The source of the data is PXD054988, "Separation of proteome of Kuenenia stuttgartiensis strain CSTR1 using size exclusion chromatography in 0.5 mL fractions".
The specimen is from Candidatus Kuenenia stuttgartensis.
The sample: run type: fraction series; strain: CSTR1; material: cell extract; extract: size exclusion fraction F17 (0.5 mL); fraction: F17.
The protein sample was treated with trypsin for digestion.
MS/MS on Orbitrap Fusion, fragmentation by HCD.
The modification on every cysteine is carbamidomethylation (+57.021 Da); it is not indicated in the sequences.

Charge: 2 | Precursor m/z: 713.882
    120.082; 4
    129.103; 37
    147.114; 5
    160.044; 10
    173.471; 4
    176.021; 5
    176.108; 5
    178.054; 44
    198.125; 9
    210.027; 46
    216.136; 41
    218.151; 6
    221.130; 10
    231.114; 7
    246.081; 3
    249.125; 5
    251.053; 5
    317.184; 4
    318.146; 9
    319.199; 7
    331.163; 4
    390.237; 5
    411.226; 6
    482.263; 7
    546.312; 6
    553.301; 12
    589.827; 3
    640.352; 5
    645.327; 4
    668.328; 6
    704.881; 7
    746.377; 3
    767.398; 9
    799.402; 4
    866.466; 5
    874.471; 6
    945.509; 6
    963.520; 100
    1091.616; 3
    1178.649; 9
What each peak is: y1 +K (147.114), y2 +A (218.151), y3 +T (319.199), y4 +A (390.237), y5 +Y (553.301), y6 +D (668.328), y7 +V (767.398), y8 +V (866.466), y9 +P (963.520), y9^2+ (482.263), y10 +K (1091.616), y10^2+ (546.312), y11 +S (1178.649), y11^2+ (589.827), y12^2+ +T (640.352), b2 +FT (249.125), b8 (874.471), y1-H2O (129.103), y9-H2O (945.509), b2-H2O (231.114), b3-H2O (318.146), a2 (221.130), precursor-H2O^2+ (704.881), int SK-H2O (198.125), int SK (216.136), int TSK (317.184), int PVVD (411.226), int PVVDYA (645.327), imm(F) (120.082)
Ranking:
#1 FTSKPVVDYATAK - 0.99
Monoisotopic mass: 1425.7504 Da
Intensity explained: 72%
Backbone bonds with an ion: 12 of 12
Cleavage: one end was not made by the enzyme
Residues whose order the peaks leave open: none